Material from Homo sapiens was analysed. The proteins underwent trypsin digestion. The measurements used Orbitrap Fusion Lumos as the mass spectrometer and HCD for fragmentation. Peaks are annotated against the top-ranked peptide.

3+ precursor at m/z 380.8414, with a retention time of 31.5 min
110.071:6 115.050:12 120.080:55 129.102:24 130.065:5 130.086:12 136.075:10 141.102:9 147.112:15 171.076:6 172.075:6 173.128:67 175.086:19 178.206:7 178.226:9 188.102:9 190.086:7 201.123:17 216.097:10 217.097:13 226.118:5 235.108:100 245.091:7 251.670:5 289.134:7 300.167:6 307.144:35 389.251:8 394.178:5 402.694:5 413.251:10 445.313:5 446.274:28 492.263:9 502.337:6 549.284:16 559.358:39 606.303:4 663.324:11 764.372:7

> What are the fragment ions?
y1 +K = 147.112 | y2 +C[Carbamidomethyl] = 307.144 | y3 +K[GG] = 549.284 | y4 +N = 663.324 | y5 +T = 764.372 | y1-H2O = 129.102 | y1-NH3 = 130.086 | y2-H2O = 289.134 | b2-H2O = 245.091 | a2 = 235.108 | internal NT-CO = 188.102 | internal NT = 216.097 | Imm-F = 120.080

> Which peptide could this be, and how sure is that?
DFNTNK[GG]C[Carbamidomethyl]K
Estimated confidence: 0.99